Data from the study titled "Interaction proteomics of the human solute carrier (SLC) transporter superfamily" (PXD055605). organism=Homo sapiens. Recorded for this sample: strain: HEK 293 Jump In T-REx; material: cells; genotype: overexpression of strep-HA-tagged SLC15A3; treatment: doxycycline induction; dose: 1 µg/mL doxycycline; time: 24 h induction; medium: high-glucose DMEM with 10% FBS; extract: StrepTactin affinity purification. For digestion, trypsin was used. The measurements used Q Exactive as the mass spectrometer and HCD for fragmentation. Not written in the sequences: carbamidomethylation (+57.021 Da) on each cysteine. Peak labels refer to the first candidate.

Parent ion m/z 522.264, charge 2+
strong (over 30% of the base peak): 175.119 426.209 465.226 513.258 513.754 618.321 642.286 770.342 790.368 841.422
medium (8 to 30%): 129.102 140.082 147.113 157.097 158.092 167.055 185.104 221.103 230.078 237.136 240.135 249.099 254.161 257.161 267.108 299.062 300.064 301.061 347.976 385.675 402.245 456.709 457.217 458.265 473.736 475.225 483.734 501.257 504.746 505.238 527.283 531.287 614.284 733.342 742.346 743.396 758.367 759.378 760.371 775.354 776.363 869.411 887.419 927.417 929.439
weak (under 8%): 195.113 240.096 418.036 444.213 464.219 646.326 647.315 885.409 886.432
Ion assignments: 175.12: y1 +R | 402.25: y3 +QV | 531.29: y4 +E | 618.32: y5 +S | 733.34: y6 +D | 790.37: y7 +G | 473.74: y8²⁺ +R | 254.16: b2 +PR | 426.21: b4 +GD | 642.29: b6 +SE | 770.34: b7 +Q | 385.68: b7²⁺ | 869.41: b8 +V | 158.09: y1-NH3 | 257.16: y2-NH3 | 929.44: y8-NH3 | 465.23: y8-NH3²⁺ | 237.14: b2-NH3 | 742.35: a7 | 513.26: p-H2O²⁺ | 513.75: p-NH3²⁺
ID: PRGDSEQVR - 0.99
Chemical formula: C41H70N16O16 | Share of listed intensity explained: 57% | Bonds covered: 8 of 8 | Neutral mass: 1042.513 Da | Residues the ladder does not order: none